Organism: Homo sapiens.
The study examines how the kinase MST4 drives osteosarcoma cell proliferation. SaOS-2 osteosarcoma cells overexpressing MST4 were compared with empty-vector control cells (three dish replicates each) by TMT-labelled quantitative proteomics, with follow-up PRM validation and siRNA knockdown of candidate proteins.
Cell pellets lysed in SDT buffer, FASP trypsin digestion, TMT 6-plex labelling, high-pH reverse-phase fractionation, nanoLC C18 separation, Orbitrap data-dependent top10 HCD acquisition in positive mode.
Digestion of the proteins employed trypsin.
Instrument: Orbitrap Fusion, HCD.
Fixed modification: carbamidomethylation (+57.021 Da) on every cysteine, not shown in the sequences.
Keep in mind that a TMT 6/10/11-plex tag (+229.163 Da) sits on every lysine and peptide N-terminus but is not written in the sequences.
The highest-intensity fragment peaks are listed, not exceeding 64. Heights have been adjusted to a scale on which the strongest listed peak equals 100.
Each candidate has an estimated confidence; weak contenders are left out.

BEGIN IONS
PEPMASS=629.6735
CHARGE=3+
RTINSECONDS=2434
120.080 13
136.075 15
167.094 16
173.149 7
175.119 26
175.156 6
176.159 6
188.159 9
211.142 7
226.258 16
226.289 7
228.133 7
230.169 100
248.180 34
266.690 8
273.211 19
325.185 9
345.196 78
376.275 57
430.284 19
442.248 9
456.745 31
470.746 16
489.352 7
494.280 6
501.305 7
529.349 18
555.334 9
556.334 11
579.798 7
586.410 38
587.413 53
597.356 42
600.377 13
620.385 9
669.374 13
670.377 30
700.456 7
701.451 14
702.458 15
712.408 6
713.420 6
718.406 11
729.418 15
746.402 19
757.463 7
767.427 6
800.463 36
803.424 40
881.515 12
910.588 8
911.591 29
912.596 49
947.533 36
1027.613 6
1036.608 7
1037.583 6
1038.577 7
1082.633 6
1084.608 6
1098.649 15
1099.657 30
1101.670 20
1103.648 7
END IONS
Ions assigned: 175.119 y1 +R, 501.305 y4 +QVV, 600.377 y5 +V, 729.418 y6 +E, 800.463 y7 +A, 947.533 y8 +F, 1084.608 y9 +H, 430.284 b2 +SL, 529.349 b3 +V, 746.402 b5 +GC, 803.424 b6 +G, 470.746 b7++ +H, 579.798 b9++ +FA, 712.408 y6-NH3, 718.406 a5, 120.080 imm F, 230.169 whole tag
Call: SLVGCGHFAEVQVVR (almost certain, 99%)
Calculated mass: 1886.0035 Da; Precursor error: -2.6 ppm; Source protein: Citron Rho-interacting kinase (CIT, O14578); Protein positions: 101-115; Species: Homo sapiens; Observed mass: 1885.999 Da